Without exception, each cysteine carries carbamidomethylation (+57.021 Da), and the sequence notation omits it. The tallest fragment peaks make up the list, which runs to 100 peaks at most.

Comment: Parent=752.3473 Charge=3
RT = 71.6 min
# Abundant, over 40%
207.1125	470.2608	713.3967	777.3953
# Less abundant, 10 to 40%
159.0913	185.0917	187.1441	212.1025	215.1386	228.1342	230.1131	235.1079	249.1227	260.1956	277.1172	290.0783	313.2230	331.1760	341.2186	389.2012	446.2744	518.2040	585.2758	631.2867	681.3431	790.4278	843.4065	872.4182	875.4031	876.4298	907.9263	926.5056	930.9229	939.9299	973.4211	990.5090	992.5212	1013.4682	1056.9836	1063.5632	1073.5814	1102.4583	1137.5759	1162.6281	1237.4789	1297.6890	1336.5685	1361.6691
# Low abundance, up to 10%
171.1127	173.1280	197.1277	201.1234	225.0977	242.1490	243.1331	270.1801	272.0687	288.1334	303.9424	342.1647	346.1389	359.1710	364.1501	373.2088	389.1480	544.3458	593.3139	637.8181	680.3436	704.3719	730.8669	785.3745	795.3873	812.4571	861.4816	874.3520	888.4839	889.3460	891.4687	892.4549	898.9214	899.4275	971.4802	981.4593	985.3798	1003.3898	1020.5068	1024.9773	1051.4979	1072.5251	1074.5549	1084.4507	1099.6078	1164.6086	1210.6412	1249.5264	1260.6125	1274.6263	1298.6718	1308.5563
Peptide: AASFECEVSHFNVPSM(ox)WLK
Conf.: very strong, 99%
Alternatives: none
Modifications: oxidation on M16 | Chemical formula: C101H147N25O30S2 | Calculated mass: 2254.0187 Da | Mass error: +0.6 ppm | Protein match: Titin (Ttn, A2ASS6) | Protein positions: 2904-2922 | Neutral mass: 2254.020 Da | Residues the ladder does not order: N12-V13, L18-K19
Interpreted peaks:
260.1956 → y2
446.2744 → y3
593.3139 → y4
680.3436 → y5
777.3953 → y6
389.2012 → y6^2
990.5090 → y8
1137.5759 → y9
1274.6263 → y10
637.8181 → y10^2
1361.6691 → y11
681.3431 → y11^2
730.8669 → y12^2
795.3873 → y13^2
875.4031 → y14^2
939.9299 → y15^2
1013.4682 → y16^2
1056.9836 → y17^2
230.1131 → b3
713.3967 → y6-CH4SO
926.5056 → y8-CH4SO
1073.5814 → y9-CH4SO
1210.6412 → y10-CH4SO
843.4065 → y14-CH4SO^2
907.9263 → y15-CH4SO^2
930.9229 → y15-H2O^2
981.4593 → y16-CH4SO^2
1024.9773 → y17-CH4SO^2
212.1025 → b3-H2O
359.1710 → b4-H2O
346.1389 → internal SFE-H2O
364.1501 → internal SFE
389.1480 → internal CEV
518.2040 → internal PSM(ox)W
631.2867 → internal PSM(ox)WL
159.0913 → W immonium
Looks chimeric with: AVGIVATTGVSTEIGK (2+, m/z 751.92): b2 171.1127, b3 228.1342, b4 341.2186, y8 790.4278, y10 992.5212, y11 1063.5632, y12 1162.6281

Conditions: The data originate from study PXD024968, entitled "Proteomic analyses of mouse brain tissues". The sample was prepared from Mus musculus. Tissue proteins run briefly into an SDS-PAGE gel, single band excised, trypsin digested; label-free shotgun LC-MS/MS on a Q Exactive HF; Mascot search against mouse SwissProt. Protease used: trypsin. Measured on Q Exactive HF (HCD).